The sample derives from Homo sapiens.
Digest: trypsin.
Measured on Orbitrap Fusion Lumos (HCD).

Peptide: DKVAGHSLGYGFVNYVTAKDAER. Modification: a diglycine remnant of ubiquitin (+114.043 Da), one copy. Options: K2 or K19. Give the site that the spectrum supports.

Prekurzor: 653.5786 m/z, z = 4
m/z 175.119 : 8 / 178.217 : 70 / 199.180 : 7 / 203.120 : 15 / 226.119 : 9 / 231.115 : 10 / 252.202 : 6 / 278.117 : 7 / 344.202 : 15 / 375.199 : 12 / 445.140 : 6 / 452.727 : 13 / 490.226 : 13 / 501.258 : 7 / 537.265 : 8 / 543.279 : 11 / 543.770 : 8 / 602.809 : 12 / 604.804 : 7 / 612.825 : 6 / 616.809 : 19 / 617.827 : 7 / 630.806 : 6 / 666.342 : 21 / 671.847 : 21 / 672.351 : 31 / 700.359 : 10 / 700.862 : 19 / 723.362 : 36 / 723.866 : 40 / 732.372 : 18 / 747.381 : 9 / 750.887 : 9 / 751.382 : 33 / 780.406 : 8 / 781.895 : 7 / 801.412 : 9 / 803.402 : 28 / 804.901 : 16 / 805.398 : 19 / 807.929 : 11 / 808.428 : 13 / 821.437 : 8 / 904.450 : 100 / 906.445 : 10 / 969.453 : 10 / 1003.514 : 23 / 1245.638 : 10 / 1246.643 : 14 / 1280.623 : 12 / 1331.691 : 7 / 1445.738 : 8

K19 is the modified position, so the peptide reads DKVAGHSLGYGFVNYVTAK[+114.0429]DAER. Agreement with b13++ at 666.342, y6 at 803.402 and y8 at 1003.514 is found for K19 but not for K2.

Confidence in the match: confident
Peak identities:
mz,ion
904.450,y7
723.866,b14++ isotope
723.362,b14++
803.402,y6
1003.514,y8
666.342,b13++
616.809,b12++
805.398,b15++ isotope
732.372,y5
804.901,b15++
808.428,b8
452.727,y7++
490.226,y4
375.199,y3
1280.623,y10
543.279,b11++
226.119,b2-H2O
175.119,y1
1445.738,b14
1331.691,b13